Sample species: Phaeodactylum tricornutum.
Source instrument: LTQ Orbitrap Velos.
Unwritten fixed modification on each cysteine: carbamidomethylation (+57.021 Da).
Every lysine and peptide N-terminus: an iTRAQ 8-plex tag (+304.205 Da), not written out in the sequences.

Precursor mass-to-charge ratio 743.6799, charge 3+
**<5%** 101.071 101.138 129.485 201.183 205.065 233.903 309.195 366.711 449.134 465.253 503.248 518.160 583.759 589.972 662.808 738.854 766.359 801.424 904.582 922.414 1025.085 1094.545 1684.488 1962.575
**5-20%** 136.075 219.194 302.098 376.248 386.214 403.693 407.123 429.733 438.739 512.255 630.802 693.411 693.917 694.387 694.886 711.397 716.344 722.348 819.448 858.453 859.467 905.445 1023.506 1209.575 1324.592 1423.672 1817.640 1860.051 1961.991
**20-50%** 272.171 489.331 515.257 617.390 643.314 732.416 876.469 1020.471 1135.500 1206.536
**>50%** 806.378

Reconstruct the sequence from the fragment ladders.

The uncharged mass of the precursor at m/z 743.6799 (3+) is 2228.018 Da.

y series, C-terminal end first, starting from the mass of water plus a proton (19.018):
y2 272.171: +253.153 = a gap (could be P + R, in either order)
y3 386.214: +114.043 = N
y4 515.257: +129.043 = E
y5 643.314: +128.057 = Q
y6 806.378: +163.064 = Y
y7 905.445: +99.067 = V
y8 1020.471: +115.026 = D
y9 1135.500: +115.029 = D
y10 1206.536: +71.036 = A
What remains between the final y ion and the whole peptide (MH+)? 1022.49 = a gap that this step does not resolve

b series, N-terminal end first, starting from the mass of a proton (1.007):
b1 376.248: +375.241 = A with the terminal +304.21
b2 489.331: +113.083 = L/I
b3 617.390: +128.059 = Q
b4 732.416: +115.026 = D
b5 819.448: +87.032 = S
b6 876.469: +57.021 = G
b7 1023.506: +147.037 = M(+15.99)
b8 1094.545: +71.039 = A
b9 1209.575: +115.030 = D
b10 1324.592: +115.017 = D
b11 1423.672: +99.080 = V

Reading, N- to C-terminus: ALQDSGM(+15.99)ADDVYQEN[253.153] (unresolved stretches are given as masses). Read L as L or I.

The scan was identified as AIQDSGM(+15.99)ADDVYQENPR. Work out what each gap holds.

PR weighs 253.154, for the gap of 253.153.
Whole peptide: calculated 2228.032 Da, measured 2228.018.

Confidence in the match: 99%
Fragment matches: 101.071 imm(Q) | 136.075 imm(Y) | 205.065 internal GM(+15.99) | 272.171 y2 | 302.098 internal ADD | 376.248 b1 | 386.214 y3 | 403.693 y6 2+ | 407.123 internal DSGM(+15.99) | 449.134 internal M(+15.99)ADD | 489.331 b2 | 515.257 y4 | 617.390 b3 | 643.314 y5 | 722.348 precursor-CH4SO 3+ | 732.416 b4 | 806.378 y6 | 819.448 b5 | 858.453 b6-H2O | 876.469 b6 | 905.445 y7 | 1020.471 y8 | 1023.506 b7 | 1094.545 b8 | 1135.500 y9 | 1206.536 y10 | 1209.575 b9 | 1324.592 b10 | 1423.672 b11